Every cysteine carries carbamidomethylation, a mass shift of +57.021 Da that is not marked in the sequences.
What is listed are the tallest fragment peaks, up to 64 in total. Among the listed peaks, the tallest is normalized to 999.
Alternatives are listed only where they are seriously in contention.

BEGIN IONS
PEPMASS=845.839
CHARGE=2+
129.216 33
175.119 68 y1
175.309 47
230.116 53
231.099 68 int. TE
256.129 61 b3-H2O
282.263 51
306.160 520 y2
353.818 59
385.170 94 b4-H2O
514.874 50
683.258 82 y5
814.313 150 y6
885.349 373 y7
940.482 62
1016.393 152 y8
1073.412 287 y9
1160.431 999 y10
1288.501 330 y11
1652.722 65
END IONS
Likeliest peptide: ATTEQSGMAMMMDMR
How sure: very strong
Next best: none
Formula: C64H111N19O24S5
Monoisotopic mass: 1689.6653 Da
Matched intensity: 88%
Source protein: SWI/SNF-related matrix-associated actin-dependent regulator of chromatin subfamily A containing DEAD/H box 1 homolog (LOC113501741, A0A7E5WDG9)
Species: Trichoplusia ni
Neutral mass: 1689.663 Da

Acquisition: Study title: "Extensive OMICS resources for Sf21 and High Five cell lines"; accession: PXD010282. Organisms in this study: Spodoptera frugiperda and Trichoplusia ni. The sample: strain: High Five; material: cells; extract: tryptic peptides, high pH reversed-phase prefractionated; method: MaxQuant Andromeda peak list, HCD FTMS. The digest was prepared with trypsin. Peaks come from MaxQuant's processed lists, in which most multiply charged fragments are given as 1+.